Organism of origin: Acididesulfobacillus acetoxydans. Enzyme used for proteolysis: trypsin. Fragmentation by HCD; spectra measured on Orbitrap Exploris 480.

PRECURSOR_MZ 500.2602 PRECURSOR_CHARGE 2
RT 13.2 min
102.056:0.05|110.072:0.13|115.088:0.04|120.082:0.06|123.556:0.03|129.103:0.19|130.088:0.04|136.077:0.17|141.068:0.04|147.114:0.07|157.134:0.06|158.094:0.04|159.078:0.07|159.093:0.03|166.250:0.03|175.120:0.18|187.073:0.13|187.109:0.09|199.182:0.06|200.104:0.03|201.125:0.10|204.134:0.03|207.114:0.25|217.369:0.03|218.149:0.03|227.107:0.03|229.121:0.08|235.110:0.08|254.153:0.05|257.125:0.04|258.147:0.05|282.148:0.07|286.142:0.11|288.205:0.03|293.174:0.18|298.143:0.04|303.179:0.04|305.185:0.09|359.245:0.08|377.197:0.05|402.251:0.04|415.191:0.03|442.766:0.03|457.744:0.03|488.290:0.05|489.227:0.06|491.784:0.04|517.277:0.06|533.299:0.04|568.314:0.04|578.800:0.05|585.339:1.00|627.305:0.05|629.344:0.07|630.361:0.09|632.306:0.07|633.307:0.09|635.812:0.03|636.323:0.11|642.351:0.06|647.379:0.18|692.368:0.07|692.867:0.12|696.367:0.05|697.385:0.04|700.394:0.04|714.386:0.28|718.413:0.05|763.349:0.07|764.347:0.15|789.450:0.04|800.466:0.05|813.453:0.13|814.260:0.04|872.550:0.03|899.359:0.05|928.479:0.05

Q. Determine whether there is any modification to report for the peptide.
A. No, none.

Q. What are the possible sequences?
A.
1. ADVEPEALR (99%)

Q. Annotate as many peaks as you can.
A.
- y5, 585.339
- y6, 714.386
- y5 2+, 293.174
- y1, 175.120
- y7, 813.453
- b2, 187.073
- b3, 286.142
- y3, 359.245
- a2, 159.078
- imm E, 102.056
- y6-H2O, 696.367
- a3, 258.147
- y8, 928.479
- y4, 488.290
- y5-NH3, 568.314
- y1-NH3, 158.094
- int PEA, 298.143
- y2, 288.205
- b4, 415.191
Further peaks fit a co-eluting peptide: AYMDDVAGR (2+, m/z 499.23): b2 235.110, y3 303.179, y4 402.251, y5 517.277, y6 632.306, y7 763.349